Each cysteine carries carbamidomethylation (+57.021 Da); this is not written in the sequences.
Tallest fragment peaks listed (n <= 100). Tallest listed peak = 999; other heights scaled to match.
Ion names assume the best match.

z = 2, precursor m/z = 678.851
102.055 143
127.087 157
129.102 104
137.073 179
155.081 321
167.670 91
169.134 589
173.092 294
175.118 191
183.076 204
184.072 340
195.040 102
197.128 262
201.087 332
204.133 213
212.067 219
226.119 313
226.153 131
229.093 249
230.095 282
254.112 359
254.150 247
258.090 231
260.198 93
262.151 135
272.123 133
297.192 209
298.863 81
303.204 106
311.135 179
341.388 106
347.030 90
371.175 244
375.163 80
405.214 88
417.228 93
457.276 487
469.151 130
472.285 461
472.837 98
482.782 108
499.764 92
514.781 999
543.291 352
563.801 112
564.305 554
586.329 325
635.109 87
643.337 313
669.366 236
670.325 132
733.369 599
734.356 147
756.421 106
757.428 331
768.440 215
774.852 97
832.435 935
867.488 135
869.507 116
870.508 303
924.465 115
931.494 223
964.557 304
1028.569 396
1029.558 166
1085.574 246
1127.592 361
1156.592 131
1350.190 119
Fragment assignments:
m/z 175.118: y1
m/z 262.151: y2
m/z 472.285: y4
m/z 586.329: y5
m/z 733.369: y6
m/z 832.435: y7
m/z 931.494: y8
m/z 514.781: y9^2+
m/z 1085.574: y10
m/z 543.291: y10^2+
m/z 201.087: b2
m/z 272.123: b3
m/z 669.366: y6-CH4SO
m/z 964.557: y9-CH4SO
m/z 482.782: y9-CH4SO^2+
m/z 183.076: b2-H2O
m/z 254.112: b3-H2O
m/z 311.135: b4-H2O
m/z 102.055: a1
m/z 173.092: a2
m/z 127.087: internal-GP-CO
m/z 155.081: internal-GP
m/z 169.134: internal-PV-CO
m/z 197.128: internal-PV
m/z 226.119: internal-AGP
m/z 254.150: internal-GPV
Peptide candidates:
1. EAAGPVVM(+15.99)NPISR (prob. 99%)
Chemical formula: C57H97N17O19S
Calculated monoisotopic mass: 1355.6867 Da
Share of listed intensity explained: 52%
Cleavages seen: 10 of 12
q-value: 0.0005
Source protein: Uncharacterized protein (LOC112294047, A0A2K1J348)
Species: Physcomitrium patens
Order not shown by the fragments: E1-A2, P10-I11
Probably mixed in: NNPCLIGEPGVGK, 2+, precursor 677.84. Ions: y2 204.133, b2 229.093, y3 303.204, y5 457.276, y7 643.337, y8 756.421, y9 869.507

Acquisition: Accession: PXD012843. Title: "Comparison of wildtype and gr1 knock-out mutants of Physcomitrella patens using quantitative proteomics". The origin of the sample is Physcomitrium patens. The study asks how loss of the plastid/mitochondrial glutathione reductase GR1 affects the moss proteome and redox balance. Wild-type background (redox sensor line) and gr1 knockout protonema were metabolically labelled with 15N and mixed, under low light or after 1 h of high light, with one label swap per light condition. Sample details: material: protonema; treatment: low light; mixed genotypes: wild type background (plastid roGFP2 sensor line) and gr1 knockout. Proteins were subjected to digestion with trypsin. Instrument: Q Exactive; fragmentation: HCD.